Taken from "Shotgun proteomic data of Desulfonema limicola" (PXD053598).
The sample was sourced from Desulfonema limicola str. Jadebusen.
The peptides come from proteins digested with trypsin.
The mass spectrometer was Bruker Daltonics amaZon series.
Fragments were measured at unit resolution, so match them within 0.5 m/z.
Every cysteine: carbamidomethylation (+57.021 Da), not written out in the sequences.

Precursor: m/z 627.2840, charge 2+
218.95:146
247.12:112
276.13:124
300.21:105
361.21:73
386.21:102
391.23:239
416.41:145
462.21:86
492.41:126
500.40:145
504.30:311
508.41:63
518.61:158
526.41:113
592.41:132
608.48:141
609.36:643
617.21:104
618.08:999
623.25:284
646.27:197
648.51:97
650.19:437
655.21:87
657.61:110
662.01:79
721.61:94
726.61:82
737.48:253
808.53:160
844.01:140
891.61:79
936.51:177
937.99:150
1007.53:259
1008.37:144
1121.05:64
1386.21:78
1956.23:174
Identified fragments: b2 (247.12); y2 (276.13); b3-H2O (300.21); y3 (391.23); y4 (492.41); b5-NH3 (500.40); y9^2 (504.30); precursor-H2O^2 (618.08); y5 (623.25); y6 (737.48); y7 (808.53); y8 (936.51); y9 (1007.53); y9 M+1 (1008.37)
Candidates: {"FVAQANMTDEK": "confident"}
Formula: C53H84N14O19S
Precursor error: -17.8 ppm
Share of listed intensity explained: 48%
Bonds covered: 8 of 10
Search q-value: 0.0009
Measured neutral mass: 1252.553 Da
Order not fixed by the main ion series: F1-V2, E10-K11